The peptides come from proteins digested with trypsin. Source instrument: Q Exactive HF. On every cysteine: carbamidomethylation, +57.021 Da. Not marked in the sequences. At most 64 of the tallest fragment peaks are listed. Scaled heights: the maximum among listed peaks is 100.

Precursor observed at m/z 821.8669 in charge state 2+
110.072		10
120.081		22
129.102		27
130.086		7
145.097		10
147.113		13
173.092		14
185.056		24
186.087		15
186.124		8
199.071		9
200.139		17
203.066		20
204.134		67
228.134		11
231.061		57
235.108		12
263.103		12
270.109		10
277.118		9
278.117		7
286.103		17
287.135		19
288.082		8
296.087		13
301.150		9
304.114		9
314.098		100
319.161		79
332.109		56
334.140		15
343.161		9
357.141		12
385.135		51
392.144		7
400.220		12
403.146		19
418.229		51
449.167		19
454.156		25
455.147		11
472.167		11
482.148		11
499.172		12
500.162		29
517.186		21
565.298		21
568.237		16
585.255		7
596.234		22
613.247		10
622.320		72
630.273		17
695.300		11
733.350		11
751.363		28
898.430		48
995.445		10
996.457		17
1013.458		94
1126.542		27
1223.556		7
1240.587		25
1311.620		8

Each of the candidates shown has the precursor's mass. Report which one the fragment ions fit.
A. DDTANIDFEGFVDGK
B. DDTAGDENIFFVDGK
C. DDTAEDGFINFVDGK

Result: A, DDTANIDFEGFVDGK.

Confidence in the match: 0.99
Peaks accounted for: F immonium (120.081) | y1-18 (129.102) | y1-17 (130.086) | internal-TA-28 (145.097) | y1 (147.113) | internal-TA (173.092) | internal-AN (186.087) | y2-18 (186.124) | internal-NI-28 (200.139) | a2 (203.066) | y2 (204.134) | internal-NI (228.134) | b2 (231.061) | internal-DF-28 (235.108) | internal-DF (263.103) | internal-FE (277.118) | internal-TAN (287.135) | y3-18 (301.150) | a3 (304.114) | b3-18 (314.098) | y3 (319.161) | b3 (332.109) | internal-FEG (334.140) | internal-NID (343.161) | b4-18 (385.135) | internal-DFE (392.144) | y4-18 (400.220) | b4 (403.146) | y4 (418.229) | internal-DFEG (449.167) | b5-17 (500.162) | b5 (517.186) | y5 (565.298) | b6-17 (613.247) | y6 (622.320) | b6 (630.273) | y7-18 (733.350) | y7 (751.363) | y8 (898.430) | y9-18 (995.445) | y9 (1013.458) | y10 (1126.542) | y11-17 (1223.556) | y11 (1240.587) | y12 (1311.620)